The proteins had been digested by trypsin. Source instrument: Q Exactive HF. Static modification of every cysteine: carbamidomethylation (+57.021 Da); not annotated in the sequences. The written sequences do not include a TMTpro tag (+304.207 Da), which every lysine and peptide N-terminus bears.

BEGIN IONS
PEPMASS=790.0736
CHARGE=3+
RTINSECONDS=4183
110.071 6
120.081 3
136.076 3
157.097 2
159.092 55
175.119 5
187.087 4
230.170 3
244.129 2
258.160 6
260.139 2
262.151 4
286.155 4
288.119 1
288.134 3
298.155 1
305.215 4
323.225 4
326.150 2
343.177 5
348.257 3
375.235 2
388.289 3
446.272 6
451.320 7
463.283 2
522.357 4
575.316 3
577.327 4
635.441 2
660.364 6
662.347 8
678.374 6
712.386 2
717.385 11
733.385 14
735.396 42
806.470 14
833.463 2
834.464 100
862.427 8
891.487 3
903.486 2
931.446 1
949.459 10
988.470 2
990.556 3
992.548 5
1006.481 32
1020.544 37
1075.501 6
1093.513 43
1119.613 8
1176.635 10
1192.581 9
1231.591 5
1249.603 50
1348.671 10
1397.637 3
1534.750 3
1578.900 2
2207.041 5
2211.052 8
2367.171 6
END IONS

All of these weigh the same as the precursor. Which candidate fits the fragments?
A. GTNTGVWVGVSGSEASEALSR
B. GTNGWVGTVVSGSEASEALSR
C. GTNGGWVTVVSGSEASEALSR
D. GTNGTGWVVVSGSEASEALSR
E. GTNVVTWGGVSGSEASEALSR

A: GTNTGVWVGVSGSEASEALSR. Matched b and y ion counts: 23 for A, 15 for B, 15 for C, 16 for D and 17 for E.

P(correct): 0.99
Peak assignments: 157.097 = internal GV, 159.092 = imm W, 175.119 = y1, 244.129 = internal GVS, 258.160 = internal VW-CO, 262.151 = y2, 286.155 = internal VW, 288.119 = internal SEA, 305.215 = whole tag, 343.177 = internal GVW, 375.235 = y3, 446.272 = y4, 463.283 = b2, 575.316 = y5, 577.327 = b3, 660.364 = b4-H2O, 662.347 = y6, 678.374 = b4, 717.385 = b5-H2O, 733.385 = y7, 735.396 = b5, 806.470 = a6, 834.464 = b6, 862.427 = y8, 931.446 = y9-H2O, 949.459 = y9, 988.470 = y10-H2O, 992.548 = a7, 1006.481 = y10, 1020.544 = b7, 1075.501 = y11-H2O, 1093.513 = y11, 1119.613 = b8, 1176.635 = b9, 1192.581 = y12, 1231.591 = y13-H2O, 1249.603 = y13, 1348.671 = y14, 1534.750 = y15